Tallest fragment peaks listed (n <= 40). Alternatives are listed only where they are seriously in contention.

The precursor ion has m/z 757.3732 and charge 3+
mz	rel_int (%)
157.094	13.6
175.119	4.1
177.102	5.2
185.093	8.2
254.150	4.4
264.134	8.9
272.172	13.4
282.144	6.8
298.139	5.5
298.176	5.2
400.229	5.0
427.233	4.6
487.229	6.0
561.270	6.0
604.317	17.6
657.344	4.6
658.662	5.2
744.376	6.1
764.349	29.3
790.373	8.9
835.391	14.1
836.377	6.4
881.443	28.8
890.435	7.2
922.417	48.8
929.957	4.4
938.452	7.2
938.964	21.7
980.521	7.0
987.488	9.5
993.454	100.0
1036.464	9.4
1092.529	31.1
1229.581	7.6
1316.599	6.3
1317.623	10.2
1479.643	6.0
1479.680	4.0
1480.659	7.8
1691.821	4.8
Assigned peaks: y1 (175.12), y2 (272.17), y3 (400.23), y5 (604.32), y6 (764.35), y7 (835.39), y8 (922.42), y9 (993.45), y10 (1092.53), y11 (1229.58), y12 (1316.60), y13 (1479.68), y15 (1691.82), y17++ (938.45), b3 (298.14), y17-NH3++ (929.96), b6-H2O (561.27), internal SP (185.09), internal SPP-H2O (264.13), internal SPP (282.14), internal PSI (298.18), internal VYSH (487.23)
Peptide call: (pyro)-QVSPPSIVYSHVASAC(cam)GFQPR [very high]
Modified residues: cyclisation to pyroglutamate on the N-terminus and carbamidomethylation on C16
Backbone bonds with an ion: 15 of 20
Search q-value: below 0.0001
Source protein: serine--tRNA ligase (SMACR_09365, A0A8S8ZKW8)
Taxon: Sordaria macrospora
Measured neutral mass: 2269.098 Da

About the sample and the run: In terms of species, the sample is from Sordaria macrospora. Sample conditions: strain: R19027 (wild type); genotype: wild type; genome: PRJNA391581; material: mycelium; time: 7 days; medium: BMM liquid medium; method: trypsin digestion, pH 8. Digestion: trypsin.